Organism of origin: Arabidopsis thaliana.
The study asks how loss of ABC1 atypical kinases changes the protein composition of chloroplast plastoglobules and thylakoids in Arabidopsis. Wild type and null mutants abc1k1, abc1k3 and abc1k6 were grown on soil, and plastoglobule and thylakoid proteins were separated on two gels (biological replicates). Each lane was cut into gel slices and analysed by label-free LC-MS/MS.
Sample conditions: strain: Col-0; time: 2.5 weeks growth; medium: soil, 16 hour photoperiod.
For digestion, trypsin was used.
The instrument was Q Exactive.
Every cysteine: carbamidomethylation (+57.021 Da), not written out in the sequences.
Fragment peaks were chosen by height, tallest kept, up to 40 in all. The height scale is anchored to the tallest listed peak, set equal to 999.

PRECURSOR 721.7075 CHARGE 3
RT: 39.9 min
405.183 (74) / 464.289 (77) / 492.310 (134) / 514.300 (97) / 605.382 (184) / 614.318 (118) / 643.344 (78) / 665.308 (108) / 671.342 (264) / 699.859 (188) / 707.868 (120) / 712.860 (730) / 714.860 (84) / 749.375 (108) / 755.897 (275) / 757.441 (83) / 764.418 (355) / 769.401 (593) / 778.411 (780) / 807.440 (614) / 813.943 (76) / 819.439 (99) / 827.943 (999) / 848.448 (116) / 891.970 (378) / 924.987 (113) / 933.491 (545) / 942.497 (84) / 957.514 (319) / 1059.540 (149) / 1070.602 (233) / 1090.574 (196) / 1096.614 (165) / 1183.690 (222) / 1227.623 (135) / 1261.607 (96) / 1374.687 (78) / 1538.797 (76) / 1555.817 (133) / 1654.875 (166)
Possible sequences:
1) LLQHLSDPWHNTIVQTFN (99%)
Calculated mass: 2162.0909 Da
Mass error: +4.5 ppm
Bonds covered: 9 of 17
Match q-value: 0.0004
Cleavage: one end was not made by the enzyme
Order taken from the database: L1-L5, S6-D7, P8-W9, T12-I13, F17-N18
Annotated peaks: 827.943 b_14 2+, 778.411 b_13 2+, 712.860 b_12-H2O 2+, 807.440 b_7, 769.401 b_13-H2O 2+, 933.491 b_16-H2O 2+, 891.970 b_15 2+, 671.342 b_11 2+, 1090.574 b_9, 605.382 b_5, 1654.875 b_14, 1227.623 b_10, 1555.817 b_13, 614.318 b_10 2+, 749.375 PWHNTI internal, 819.439 b_14-NH3 2+, 942.497 b_16 2+, 1538.797 b_13-NH3